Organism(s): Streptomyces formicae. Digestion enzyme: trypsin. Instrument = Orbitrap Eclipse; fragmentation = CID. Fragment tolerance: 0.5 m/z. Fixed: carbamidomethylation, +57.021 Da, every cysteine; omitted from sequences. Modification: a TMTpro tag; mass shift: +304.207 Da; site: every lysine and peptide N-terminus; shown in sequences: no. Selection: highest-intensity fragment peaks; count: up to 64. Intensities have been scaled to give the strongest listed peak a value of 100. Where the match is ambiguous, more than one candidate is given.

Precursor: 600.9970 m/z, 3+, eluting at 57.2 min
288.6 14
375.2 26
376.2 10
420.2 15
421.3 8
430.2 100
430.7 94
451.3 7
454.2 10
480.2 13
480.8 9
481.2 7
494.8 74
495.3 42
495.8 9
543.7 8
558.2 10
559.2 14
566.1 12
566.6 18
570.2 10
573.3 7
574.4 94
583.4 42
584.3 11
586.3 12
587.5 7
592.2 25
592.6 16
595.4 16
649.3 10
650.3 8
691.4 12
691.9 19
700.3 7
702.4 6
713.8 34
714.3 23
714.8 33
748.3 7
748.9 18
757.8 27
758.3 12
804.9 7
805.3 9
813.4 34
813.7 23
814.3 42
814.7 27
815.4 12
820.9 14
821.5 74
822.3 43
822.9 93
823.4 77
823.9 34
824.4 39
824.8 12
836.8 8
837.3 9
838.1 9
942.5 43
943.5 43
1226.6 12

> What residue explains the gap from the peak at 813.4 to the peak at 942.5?
Gap of 129.1 observed, consistent with residue mass 129.0 for glutamate (E).

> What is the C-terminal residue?
That is arginine (R).

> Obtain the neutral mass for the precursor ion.
First m/z − 1.00728, then × 3: 1799.969 Da.

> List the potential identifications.
DRPADEPIVESLR 99%

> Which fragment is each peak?
288.6 b2++; 375.2 y3+; 420.2 b1+; 430.2 b5++; 494.8 b6++; 543.7 b7++; 559.2 b2-NH3+; 586.3 y5-NH3+; 649.3 b9++; 691.4 y12++; 713.8 b10++; 748.3 b11-H2O++; 757.8 b11++; 804.9 b12-H2O++; 813.4 y7+; 814.3 b12++; 942.5 y8+

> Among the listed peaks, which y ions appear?
y3, y7, y8 and y12.

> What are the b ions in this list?
b1, b2, b5, b6, b7, b9, b10, b11 and b12.

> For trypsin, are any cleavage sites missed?
None present.